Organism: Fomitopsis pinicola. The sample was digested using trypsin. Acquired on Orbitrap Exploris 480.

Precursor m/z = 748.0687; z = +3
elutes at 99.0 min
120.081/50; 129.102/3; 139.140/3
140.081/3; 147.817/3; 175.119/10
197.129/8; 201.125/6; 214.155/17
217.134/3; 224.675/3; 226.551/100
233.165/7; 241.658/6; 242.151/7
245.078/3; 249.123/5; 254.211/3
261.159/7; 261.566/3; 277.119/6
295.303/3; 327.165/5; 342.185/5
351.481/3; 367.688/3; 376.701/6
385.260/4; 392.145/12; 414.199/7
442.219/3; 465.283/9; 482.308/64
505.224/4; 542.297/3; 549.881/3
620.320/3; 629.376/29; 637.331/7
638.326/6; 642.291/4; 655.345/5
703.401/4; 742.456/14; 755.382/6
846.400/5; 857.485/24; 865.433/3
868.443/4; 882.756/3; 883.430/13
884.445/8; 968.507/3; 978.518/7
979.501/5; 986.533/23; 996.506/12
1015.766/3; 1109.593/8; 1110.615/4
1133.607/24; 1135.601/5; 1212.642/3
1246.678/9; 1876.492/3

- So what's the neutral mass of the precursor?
  Applying (m/z − 1.00728) × 3 yields 2241.184 Da.

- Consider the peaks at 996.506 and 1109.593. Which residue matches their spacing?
  Gap of 113.087 observed, consistent with residue mass 113.084 for leucine or isoleucine (L/I).

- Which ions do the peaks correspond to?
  {"120.081": "Imm-F", "175.119": "y1", "214.155": "a2", "233.165": "internal LF-28", "241.658": "y4(2+)", "242.151": "b2", "245.078": "internal ED", "249.123": "internal FE-28", "261.159": "internal LF", "277.119": "internal FE", "327.165": "internal PTQ", "342.185": "internal PML", "385.260": "y3", "392.145": "internal FED", "414.199": "internal PTQS", "465.283": "y4-17", "482.308": "y4", "629.376": "y5", "637.331": "b6-18", "638.326": "b6-17", "642.291": "internal PTQSPM", "655.345": "b6", "742.456": "y6", "857.485": "y7", "865.433": "b8-18", "883.430": "b8", "968.507": "y8-18", "978.518": "b9-18", "979.501": "b9-17", "986.533": "y8", "996.506": "b9", "1109.593": "b10", "1133.607": "y9", "1246.678": "y10"}

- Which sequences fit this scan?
  QLPTQSPMLLFEDLFPPLR, confident, 99%

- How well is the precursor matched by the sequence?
  Compared with the calculated m/z (748.0695), the error amounts to -1.1 ppm.

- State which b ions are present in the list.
  b2, b6, b8, b9 and b10.

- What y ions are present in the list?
  y1, y3, y4, y5, y6, y7, y8, y9 and y10.